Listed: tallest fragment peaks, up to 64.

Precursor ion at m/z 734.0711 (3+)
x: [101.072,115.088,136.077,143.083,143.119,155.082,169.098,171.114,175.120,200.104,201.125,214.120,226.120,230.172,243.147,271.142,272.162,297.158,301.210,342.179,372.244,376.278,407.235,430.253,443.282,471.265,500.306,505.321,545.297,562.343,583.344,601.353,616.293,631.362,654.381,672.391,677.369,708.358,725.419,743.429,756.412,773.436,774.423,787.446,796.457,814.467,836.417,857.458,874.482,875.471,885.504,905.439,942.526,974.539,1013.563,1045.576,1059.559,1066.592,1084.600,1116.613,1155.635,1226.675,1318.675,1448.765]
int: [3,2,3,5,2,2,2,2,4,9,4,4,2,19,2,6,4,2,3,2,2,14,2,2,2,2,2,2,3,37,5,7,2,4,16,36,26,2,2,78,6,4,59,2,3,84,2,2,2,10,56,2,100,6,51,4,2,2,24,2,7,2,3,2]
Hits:
  [TMT6plex]-AAAGTAAAAGAAAAVTPN[Deamidated]GEK[TMT6plex], near certain
Modifications: a TMT 6/10/11-plex tag on the N-terminus, deamidation on N18 and a TMT 6/10/11-plex tag on K21 | Chemical formula: C88[13C]8H160N24[15N]2O32 | Calculated mass: 2199.1901 Da
Ions assigned: int AA-CO = 115.088 | int AA = 143.083 | int AV-CO = 143.119 | int AV = 171.114 | int AAG = 200.104 | int VT = 201.125 | int AAA = 214.120 | cleaved tag = 230.172 | int AAAG = 271.142 | int AVT = 272.162 | b1 = 301.210 | b2 = 372.244 | y1 = 376.278 | b3 = 443.282 | b4 = 500.306 | y2 = 505.321 | y3 = 562.343 | b5-H2O = 583.344 | b5 = 601.353 | b6-H2O = 654.381 | b6 = 672.391 | y4 = 677.369 | b7-H2O = 725.419 | b7 = 743.429 | y5-H2O = 756.412 | y5 = 774.423 | b8-H2O = 796.457 | b8 = 814.467 | y6-H2O = 857.458 | y6 = 875.471 | b9 = 885.504 | b10 = 942.526 | y7 = 974.539 | b11 = 1013.563 | y8 = 1045.576 | b12-H2O = 1066.592 | b12 = 1084.600 | y9 = 1116.613 | b13 = 1155.635 | b14 = 1226.675

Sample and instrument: In terms of species, the sample is from Cupriavidus necator H16. Conditions of this sample: strain: H16; material: cells. The proteins had been digested by trypsin. Note that the instrument was Q Exactive. Charge deconvolution was applied to those fragments whose charge was readable.